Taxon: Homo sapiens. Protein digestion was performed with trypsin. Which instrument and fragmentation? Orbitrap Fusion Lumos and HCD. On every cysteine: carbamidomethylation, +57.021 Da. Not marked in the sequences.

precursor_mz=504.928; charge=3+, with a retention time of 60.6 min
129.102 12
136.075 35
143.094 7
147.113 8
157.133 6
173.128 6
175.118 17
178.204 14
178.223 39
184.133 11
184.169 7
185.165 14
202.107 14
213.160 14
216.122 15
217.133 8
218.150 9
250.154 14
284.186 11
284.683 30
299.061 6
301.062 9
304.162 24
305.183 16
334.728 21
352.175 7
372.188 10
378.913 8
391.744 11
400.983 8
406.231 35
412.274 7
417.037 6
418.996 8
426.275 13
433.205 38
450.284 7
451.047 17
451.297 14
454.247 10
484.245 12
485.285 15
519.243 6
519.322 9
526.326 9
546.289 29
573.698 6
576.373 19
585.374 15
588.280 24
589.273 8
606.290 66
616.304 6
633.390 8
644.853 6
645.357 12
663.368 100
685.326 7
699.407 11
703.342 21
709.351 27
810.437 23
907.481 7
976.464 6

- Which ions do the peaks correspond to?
  147.113 [y1 +K], 218.150 [y2 +A], 305.183 [y3 +S], 406.231 [y4 +T], 663.368 [y7 +GSI], 810.437 [y8 +F], 907.481 [y9 +P], 454.247 [y9 2+], 372.188 [b2 +K[+114.0429]E], 606.290 [b4 +FS], 703.342 [b5 +P], 352.175 [b5 2+], 129.102 [y1-H2O], 645.357 [y7-H2O], 588.280 [b4-H2O], 685.326 [b5-H2O]

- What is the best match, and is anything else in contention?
  K[+114.0429]EFSPFGSITSAK
Confidence in the match: 99%

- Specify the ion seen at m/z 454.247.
  The ion at m/z 454.247 is y9 2+, corresponding to the last 9 residues (PFGSITSAK), charge 2+.